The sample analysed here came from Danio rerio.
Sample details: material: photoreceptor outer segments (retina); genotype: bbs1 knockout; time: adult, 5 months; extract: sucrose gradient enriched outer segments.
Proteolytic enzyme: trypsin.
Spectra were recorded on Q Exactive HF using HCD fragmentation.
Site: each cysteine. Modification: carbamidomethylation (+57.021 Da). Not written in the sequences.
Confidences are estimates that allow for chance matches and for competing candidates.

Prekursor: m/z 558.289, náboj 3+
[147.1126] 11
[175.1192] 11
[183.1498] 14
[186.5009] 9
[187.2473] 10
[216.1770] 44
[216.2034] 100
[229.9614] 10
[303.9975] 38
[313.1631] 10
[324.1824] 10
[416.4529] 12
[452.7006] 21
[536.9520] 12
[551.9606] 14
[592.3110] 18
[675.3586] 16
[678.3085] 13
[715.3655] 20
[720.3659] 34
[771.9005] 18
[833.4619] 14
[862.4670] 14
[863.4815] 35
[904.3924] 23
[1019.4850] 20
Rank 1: GGHINLTM(+15.99)LGAMQVSK (0.90)
Modified residues: oxidation on M8
Intensity explained: 19%
Stretches of unproven order: G1-L6, T7-M8, G10-S15
Assigned peaks: 147.1126 [y1], 720.3659 [y7], 833.4619 [y8], 592.3110 [b6], 675.3586 [b7-H2O], 536.9520 [parent-CH4SO+++]